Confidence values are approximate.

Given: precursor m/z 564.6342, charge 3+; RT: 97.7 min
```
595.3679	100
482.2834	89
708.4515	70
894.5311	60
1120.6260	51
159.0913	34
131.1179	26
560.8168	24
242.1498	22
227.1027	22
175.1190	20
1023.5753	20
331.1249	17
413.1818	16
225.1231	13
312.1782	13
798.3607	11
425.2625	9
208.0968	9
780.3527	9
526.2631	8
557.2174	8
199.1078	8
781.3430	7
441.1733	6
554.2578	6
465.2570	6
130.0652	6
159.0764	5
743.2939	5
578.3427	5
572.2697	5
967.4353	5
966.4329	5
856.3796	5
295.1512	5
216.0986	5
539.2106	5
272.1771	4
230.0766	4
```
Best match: LQTGGDPEWLLGLHR
Match probability: 99%
Modifications: none; Precursor error: +1.0 ppm; Backbone bonds with an ion: 10 of 14; Organism: Homo sapiens; Observed mass: 1690.881 Da; Peptide ends: one end was not made by the enzyme; Stretches of unproven order: L1-Q2, T3-D6
Peak annotations: 595.3679 = y5; 482.2834 = y4; 708.4515 = y6; 894.5311 = y7; 1120.6260 = y9; 159.0913 = immonium W; 560.8168 = y9(2+); 242.1498 = b2; 227.1027 = internal PE; 175.1190 = y1; 1023.5753 = y8; 331.1249 = internal TGGD; 413.1818 = internal PEW; 225.1231 = b2-NH3; 312.1782 = y2; 798.3607 = b8; 425.2625 = y3; 780.3527 = b8-H2O; 526.2631 = internal PEWL; 199.1078 = internal PE-CO; 781.3430 = b8-NH3; 554.2578 = b6-H2O; 465.2570 = y4-NH3; 159.0764 = internal TG; 578.3427 = y5-NH3; 572.2697 = b6; 967.4353 = b9-H2O iso1; 966.4329 = b9-H2O; 295.1512 = y2-NH3; 216.0986 = internal TGG; 230.0766 = internal GGD

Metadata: The sample analysed here came from Homo sapiens. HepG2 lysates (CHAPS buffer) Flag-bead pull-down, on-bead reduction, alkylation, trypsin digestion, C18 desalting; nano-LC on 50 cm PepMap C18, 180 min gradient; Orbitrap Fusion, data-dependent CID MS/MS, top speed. Sample details: strain: HepG2; material: cell lysate; extract: anti-Flag pull-down; time: 24 h after adenovirus. Digestion of the proteins employed trypsin. Peptides were fragmented with HCD and the spectra were recorded on Orbitrap Fusion.